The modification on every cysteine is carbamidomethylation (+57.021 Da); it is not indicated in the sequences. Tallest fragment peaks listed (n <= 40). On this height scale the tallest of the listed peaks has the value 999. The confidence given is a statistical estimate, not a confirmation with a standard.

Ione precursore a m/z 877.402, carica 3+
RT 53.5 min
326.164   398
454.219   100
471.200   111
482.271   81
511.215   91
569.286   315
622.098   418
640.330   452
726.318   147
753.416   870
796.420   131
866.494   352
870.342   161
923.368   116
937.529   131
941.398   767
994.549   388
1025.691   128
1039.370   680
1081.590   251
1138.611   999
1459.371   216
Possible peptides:
  S[Phospho]QENKGEDAPLDQGSGAILASTFSK | 90%
Molecular formula: C107H173N30O45P
Intensity explained: 77%
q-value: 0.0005
Protein match: tRNA (guanine-N(7)-)-methyltransferase non-catalytic subunit WDR4 (WDR4, P57081)
Location: 47-71
Species: Homo sapiens
Neutral mass: 2629.184 Da
Residues whose order the peaks leave open: S1-A9, P10-Q13, S21-K25
Peak labels: 1138.611 = y12, 753.416 = y7, 941.398 = b9-98, 1039.370 = b9, 640.330 = y6, 994.549 = y10, 866.494 = y8, 569.286 = y5, 1081.590 = y11, 726.318 = b14-98^2, 937.529 = y9, 796.420 = y16^2, 471.200 = b9-98^2

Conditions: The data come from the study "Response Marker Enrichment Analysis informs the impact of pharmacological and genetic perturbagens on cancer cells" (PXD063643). The sample under study is from Homo sapiens. Sample details: strain: HL-60; material: acute myeloid leukaemia cell line cells; health: acute myeloid leukaemia; treatment: cytarabine; dose: 2 µM; time: 6 h; extract: phosphopeptide enrichment (TiO2). Peptides were generated by digestion with trypsin. Instrument used: Q Exactive.